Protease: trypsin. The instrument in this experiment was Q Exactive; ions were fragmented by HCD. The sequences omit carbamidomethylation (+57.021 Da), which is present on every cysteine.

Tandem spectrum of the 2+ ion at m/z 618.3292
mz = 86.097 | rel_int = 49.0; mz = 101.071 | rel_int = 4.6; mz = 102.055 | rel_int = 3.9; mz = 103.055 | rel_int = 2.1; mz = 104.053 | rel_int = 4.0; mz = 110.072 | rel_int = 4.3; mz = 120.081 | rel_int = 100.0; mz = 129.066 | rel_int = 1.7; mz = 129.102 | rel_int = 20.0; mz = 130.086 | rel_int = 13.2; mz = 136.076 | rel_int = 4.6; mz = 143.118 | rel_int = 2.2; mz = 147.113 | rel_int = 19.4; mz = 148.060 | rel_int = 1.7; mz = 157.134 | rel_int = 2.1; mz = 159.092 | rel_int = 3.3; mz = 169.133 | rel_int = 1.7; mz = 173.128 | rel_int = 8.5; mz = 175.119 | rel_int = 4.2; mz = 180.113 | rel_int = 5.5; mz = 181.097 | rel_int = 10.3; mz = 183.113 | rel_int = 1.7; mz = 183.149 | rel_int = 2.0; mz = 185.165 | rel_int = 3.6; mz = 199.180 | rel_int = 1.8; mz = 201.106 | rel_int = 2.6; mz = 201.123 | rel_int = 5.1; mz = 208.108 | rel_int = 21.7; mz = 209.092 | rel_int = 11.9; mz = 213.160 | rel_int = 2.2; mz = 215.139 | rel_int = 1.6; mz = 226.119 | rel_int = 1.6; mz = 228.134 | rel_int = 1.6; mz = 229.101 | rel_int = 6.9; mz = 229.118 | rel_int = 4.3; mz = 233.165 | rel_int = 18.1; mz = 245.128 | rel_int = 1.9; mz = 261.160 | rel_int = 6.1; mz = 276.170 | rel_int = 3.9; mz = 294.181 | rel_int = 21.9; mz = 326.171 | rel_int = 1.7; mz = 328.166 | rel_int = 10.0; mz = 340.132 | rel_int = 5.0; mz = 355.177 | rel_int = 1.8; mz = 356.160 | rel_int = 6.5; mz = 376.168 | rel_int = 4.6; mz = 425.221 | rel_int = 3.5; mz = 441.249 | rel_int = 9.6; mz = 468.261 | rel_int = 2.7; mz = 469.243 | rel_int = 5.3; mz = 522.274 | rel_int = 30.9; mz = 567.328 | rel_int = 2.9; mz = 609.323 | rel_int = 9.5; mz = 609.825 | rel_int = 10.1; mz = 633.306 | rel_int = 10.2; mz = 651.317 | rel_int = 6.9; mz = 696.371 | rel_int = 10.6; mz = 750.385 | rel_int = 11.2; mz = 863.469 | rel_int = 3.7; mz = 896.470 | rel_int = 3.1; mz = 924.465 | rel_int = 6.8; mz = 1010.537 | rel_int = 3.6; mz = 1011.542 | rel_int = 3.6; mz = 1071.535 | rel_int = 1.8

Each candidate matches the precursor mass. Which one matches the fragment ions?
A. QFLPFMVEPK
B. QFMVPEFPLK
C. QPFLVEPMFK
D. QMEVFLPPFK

Select C (QPFLVEPMFK). b and y ions that find a matching peak: 2 for A, 1 for B, 9 for C and 2 for D.

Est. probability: 0.99
Matched peaks: [(147.113, "y1 +K"), (294.181, "y2 +F"), (425.221, "y3 +M"), (522.274, "y4 +P"), (651.317, "y5 +E"), (750.385, "y6 +V"), (863.469, "y7 +L"), (1010.537, "y8 +F"), (226.119, "b2 +QP"), (129.102, "y1-H2O"), (130.086, "y1-NH3"), (276.170, "y2-H2O"), (633.306, "y5-H2O"), (208.108, "b2-H2O"), (209.092, "b2-NH3"), (355.177, "b3-H2O"), (356.160, "b3-NH3"), (468.261, "b4-H2O"), (469.243, "b4-NH3"), (567.328, "b5-H2O"), (696.371, "b6-H2O"), (924.465, "b8-H2O"), (1071.535, "b9-H2O"), (101.071, "a1"), (609.323, "prec-H2O 2+"), (185.165, "LV-CO internal"), (201.106, "PM-CO internal"), (201.123, "VE-CO internal"), (213.160, "LV internal"), (229.101, "PM internal"), (229.118, "VE internal"), (233.165, "FL-CO internal"), (245.128, "PF internal"), (261.160, "FL internal"), (326.171, "VEP internal"), (376.168, "PMF internal"), (86.097, "L/I immonium"), (102.055, "E immonium"), (104.053, "M immonium"), (120.081, "F immonium"), (609.825, "prec-H2O 2+ isotope"), (1011.542, "y8 isotope")]